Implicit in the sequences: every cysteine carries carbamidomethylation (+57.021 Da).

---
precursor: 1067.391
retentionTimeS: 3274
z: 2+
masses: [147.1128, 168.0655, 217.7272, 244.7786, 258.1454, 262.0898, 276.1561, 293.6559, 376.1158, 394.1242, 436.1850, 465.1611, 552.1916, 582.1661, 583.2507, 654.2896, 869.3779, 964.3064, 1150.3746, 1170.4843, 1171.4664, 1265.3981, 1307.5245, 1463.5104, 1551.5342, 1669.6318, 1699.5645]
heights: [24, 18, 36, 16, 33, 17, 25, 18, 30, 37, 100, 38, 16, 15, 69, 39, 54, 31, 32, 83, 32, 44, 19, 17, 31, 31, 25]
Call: (fo)-YSDASDCHGEDSQAFCEK
ID confidence: fairly high, 85%
Runners-up: -
Mods: formylation on the N-terminus | Monoisotopic mass: 2132.7688 Da | Matched intensity: 79% | Bond coverage: 12 of 17 | From protein: Alpha-2-macroglobulin (A2M, P01023) | Taxon: Homo sapiens | Neutral mass: 2132.767 Da | Stretches of unproven order: Y1-D3, D6-C7, G9-E10, S12-Q13
Ions assigned:
y1 147.1128
y2-H2O 258.1454
y2 276.1561
b3-H2O 376.1158
b3 394.1242
y3 436.1850
b4 465.1611
b5 552.1916
y4 583.2507
y5 654.2896
y7 869.3779
b8 964.3064
b10 1150.3746
y10 1170.4843
b11 1265.3981
y11 1307.5245
b14 1551.5342
y14 1669.6318

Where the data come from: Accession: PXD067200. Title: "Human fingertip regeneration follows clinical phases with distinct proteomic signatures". The origin of the sample is Homo sapiens. Conditions of this sample: material: wound fluid; clinical group: fingertip amputation wound; treatment: silicone finger cap. Peptides were generated by digestion with trypsin. The instrument in this experiment was Q Exactive HF.